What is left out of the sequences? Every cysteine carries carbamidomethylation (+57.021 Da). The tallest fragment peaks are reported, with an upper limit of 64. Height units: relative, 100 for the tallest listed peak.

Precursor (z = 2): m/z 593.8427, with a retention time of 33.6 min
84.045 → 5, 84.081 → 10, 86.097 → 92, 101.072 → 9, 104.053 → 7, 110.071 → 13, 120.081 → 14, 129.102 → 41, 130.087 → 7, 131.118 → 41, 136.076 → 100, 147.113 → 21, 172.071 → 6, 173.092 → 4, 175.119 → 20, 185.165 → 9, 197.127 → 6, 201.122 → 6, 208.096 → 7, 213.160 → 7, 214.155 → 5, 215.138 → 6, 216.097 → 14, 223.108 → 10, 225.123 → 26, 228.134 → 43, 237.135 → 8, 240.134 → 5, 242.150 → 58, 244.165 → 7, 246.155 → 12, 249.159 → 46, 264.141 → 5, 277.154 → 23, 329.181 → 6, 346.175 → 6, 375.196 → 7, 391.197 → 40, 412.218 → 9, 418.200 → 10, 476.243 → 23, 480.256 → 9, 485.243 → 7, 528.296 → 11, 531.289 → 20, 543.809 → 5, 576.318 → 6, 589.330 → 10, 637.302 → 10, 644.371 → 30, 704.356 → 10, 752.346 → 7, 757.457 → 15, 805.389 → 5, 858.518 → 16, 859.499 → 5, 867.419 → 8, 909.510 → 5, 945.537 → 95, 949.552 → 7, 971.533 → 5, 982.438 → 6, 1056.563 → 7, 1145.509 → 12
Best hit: LQSTILLNER - 0.99
Calculated monoisotopic mass: 1185.6717 Da; Source protein: Vitellogenin domain-containing protein (PSYICH_LOCUS9674, A0A9P0D1N7); Protein positions: 51-60; Species: Psylliodes chrysocephalus; Order taken from the database: L1-Q2, N8-E9
Peak assignments:
84.045 imm(E-H2O)
86.097 imm(L/I)
101.072 imm(Q)
175.119 y1
214.155 a2
225.123 b2-NH3
242.150 b2
329.181 b3
412.218 b4-H2O
418.200 y3
528.296 y9-H2O++
531.289 y4
644.371 y5
757.457 y6
945.537 y8
1056.563 y9-NH3
Apparently also in the isolation window: YLTEKYDYDITEAR [z=3] - y2 246.155, b2 277.154, y3 375.196, y4 476.243, y5 589.330, y6 704.356, y7 867.419, y9 1145.509

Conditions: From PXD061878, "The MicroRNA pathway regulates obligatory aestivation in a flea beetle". The origin of the sample is Psylliodes chrysocephalus. Digestion enzyme: trypsin. MS2 spectra: HCD, acquired on Q Exactive.